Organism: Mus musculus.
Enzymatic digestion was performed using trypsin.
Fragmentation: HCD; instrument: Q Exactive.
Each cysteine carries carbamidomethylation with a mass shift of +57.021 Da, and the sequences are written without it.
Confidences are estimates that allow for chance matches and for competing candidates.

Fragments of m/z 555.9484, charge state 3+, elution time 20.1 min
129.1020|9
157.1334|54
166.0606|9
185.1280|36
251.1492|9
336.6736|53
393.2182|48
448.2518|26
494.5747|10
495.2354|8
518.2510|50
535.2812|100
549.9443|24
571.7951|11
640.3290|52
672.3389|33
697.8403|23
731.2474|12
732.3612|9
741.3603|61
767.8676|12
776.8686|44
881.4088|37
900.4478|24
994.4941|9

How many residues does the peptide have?
A total of 14 residues.

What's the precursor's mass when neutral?
It is 1664.823 Da, since (m/z − 1.00728) × 3 gives that value.

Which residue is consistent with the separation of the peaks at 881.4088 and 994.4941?
Spacing 113.0853 -> leucine or isoleucine (L/I), residue mass 113.0841.

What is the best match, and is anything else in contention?
LASDHK(+114.04)DIHSSVSR (confidence 0.99)

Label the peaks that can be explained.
[(448.2518, "y4"), (535.2812, "y5"), (672.3389, "y6"), (336.6736, "y6++"), (393.2182, "y7++"), (900.4478, "y8"), (571.7951, "y9++"), (640.3290, "y10++"), (697.8403, "y11++"), (741.3603, "y12++"), (494.5747, "y12+++"), (776.8686, "y13++"), (185.1280, "b2"), (881.4088, "b7"), (994.4941, "b8"), (518.2510, "y5-NH3"), (732.3612, "y12-H2O++"), (767.8676, "y13-H2O++"), (157.1334, "a2"), (549.9443, "precursor-H2O+++"), (251.1492, "internal-IH")]